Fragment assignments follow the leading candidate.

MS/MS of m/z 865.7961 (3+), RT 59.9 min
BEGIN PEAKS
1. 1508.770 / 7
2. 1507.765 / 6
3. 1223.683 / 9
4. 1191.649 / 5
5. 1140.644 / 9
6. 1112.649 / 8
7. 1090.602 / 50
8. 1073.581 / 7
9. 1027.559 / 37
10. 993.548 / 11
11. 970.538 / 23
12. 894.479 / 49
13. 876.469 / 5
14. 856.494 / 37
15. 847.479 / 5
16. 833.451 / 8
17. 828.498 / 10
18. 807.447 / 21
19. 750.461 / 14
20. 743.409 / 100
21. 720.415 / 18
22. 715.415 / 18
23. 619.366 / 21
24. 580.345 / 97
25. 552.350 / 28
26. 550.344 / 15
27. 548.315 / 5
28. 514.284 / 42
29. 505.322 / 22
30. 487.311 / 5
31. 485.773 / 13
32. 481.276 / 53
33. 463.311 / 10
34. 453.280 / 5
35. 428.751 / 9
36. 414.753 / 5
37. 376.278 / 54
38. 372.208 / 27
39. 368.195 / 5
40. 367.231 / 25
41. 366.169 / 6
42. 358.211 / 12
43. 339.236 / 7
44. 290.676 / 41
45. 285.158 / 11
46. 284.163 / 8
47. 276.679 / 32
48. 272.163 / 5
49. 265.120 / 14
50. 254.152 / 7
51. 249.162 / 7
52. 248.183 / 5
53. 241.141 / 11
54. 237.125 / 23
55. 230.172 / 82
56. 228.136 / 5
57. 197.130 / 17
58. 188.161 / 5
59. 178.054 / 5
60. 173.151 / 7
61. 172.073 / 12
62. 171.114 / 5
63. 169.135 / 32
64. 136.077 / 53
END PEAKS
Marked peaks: immonium Y (136.077), PV-28 internal (169.135), GI internal (171.114), NG internal (172.073), PV internal (197.130), IN internal (228.136), whole tag (230.172), TY-28 internal (237.125), b2^2 (241.141), GIT-18 internal (254.152), TY internal (265.120), GIT internal (272.163), PVS internal (284.163), ING internal (285.158), b3^2 (290.676), a1 (339.236), TYT internal (366.169), b1 (367.231), b4^2 (372.208), y1 (376.278), b5^2 (428.751), a2 (453.280), b2 (481.276), b6^2 (485.773), y2-18 (487.311), y2 (505.322), b7^2 (514.284), a3 (552.350), b3 (580.345), y3 (619.366), a4 (715.415), y4 (720.415), b4 (743.409), y5 (807.447), a5 (828.498), b5 (856.494), y6-18 (876.469), y6 (894.479), b6 (970.538), y7 (993.548), b7 (1027.559), y8-17 (1073.581), y8 (1090.602), a8 (1112.649), b8 (1140.644), y9 (1191.649), b9-18 (1223.683)
Rank 1: [TMT6plex]-HNVYINGITYTPVSSTNEK[TMT6plex] 99%
PTMs: a TMT 6/10/11-plex tag on the N-terminus and a TMT 6/10/11-plex tag on K19; Calculated mass: 2594.3746 Da; Explained intensity: 88%; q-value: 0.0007; Protein: Alpha-2-macroglobulin (A2M, P01023); Order not fixed by the main ion series: T9-Y10

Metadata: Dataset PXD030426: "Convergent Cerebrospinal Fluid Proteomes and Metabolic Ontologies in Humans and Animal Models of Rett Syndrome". Organisms in this study: Homo sapiens and Rattus norvegicus. Proteins were cut into peptides with trypsin. The peptide ions were fragmented by HCD; the mass spectrometer was Orbitrap Fusion Lumos.